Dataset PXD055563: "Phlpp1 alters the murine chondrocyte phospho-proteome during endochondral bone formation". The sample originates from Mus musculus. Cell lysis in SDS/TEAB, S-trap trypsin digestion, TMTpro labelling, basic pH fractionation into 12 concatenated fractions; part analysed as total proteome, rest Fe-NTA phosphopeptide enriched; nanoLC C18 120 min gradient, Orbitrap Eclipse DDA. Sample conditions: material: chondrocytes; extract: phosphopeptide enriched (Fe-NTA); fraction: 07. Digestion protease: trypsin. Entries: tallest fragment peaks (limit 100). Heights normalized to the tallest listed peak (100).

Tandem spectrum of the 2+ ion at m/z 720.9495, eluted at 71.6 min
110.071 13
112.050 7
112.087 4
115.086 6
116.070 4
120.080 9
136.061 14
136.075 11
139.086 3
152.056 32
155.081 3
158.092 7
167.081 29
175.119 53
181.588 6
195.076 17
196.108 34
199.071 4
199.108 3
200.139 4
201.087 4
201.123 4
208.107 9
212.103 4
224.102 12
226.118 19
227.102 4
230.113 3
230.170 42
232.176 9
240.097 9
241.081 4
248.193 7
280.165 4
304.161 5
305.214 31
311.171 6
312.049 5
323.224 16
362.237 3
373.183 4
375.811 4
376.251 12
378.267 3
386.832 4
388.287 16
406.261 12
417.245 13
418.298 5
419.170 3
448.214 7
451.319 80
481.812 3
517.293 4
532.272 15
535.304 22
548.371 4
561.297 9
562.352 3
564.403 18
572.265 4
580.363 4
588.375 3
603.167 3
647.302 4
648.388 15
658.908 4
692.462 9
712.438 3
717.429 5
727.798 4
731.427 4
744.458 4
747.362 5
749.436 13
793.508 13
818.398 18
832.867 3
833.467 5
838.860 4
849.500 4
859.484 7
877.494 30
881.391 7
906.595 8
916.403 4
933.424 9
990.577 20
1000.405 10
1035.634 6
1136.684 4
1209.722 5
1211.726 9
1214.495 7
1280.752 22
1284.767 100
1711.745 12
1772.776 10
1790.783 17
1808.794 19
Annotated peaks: 451.319: y1+; 305.214: tag ion; 877.494: b5+; 535.304: b2+; 990.577: b6+; 564.403: y2+; 648.388: b3+; 749.436: b4+; 793.508: y4+; 406.261: b1+; 692.462: y3+; 906.595: y5+; 859.484: b5-H2O+; 1035.634: y6+; 849.500: a5+; 731.427: b4-H2O+; 517.293: b2-H2O+; 712.438: parent-NH3++; 378.267: a1+
Proposed sequence: (tmtpro)-TELTQIK(tmtpro) - secure, 99%
Chemical formula: C52[13C]14H115N11[15N]4O19
Organism: Mus musculus
Measured neutral mass: 1439.884 Da
Order taken from the database: none